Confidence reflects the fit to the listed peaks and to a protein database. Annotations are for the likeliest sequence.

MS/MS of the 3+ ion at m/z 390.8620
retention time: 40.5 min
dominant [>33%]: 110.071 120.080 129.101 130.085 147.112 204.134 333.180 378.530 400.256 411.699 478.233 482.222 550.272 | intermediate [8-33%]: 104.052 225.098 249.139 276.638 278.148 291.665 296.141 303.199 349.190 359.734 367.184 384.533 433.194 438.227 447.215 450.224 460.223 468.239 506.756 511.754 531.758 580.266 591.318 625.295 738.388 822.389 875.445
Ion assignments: 147.11 (y1 +K) | 349.19 (y3 +AM) | 478.23 (y4 +E) | 591.32 (y5 +I) | 738.39 (y6 +F) | 875.45 (y7 +H) | 438.23 (y7 2+) | 506.76 (y8 2+ +H) | 550.27 (y9 2+ +S) | 367.18 (y9 3+) | 433.19 (b4) | 580.27 (b5 +F) | 822.39 (b7 +IE) | 411.70 (b7 2+) | 447.22 (b8 2+ +A) | 129.10 (y1-H2O) | 130.09 (y1-NH3) | 460.22 (y4-H2O) | 225.10 (SH internal) | 104.05 (Imm-M) | 110.07 (Imm-H) | 120.08 (Imm-F)
Leading candidate: ASHHFIEAMK
Est. probability: 0.99
Modifications: none | Formula: C52H79N15O14S | Theoretical neutral mass: 1169.5652 Da | Precursor error: -0.8 ppm | Cleavages seen: 9 of 9 | Protein's organism: Heligmosomoides polygyrus | Precursor neutral mass: 1169.564 Da | Order taken from the database: none

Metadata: The sample was obtained from Heligmosomoides polygyrus bakeri. The sample: material: excretory-secretory products; time: L4 stage (6 days post infection). enzyme=trypsin. Note that the instrument was LTQ Orbitrap Elite.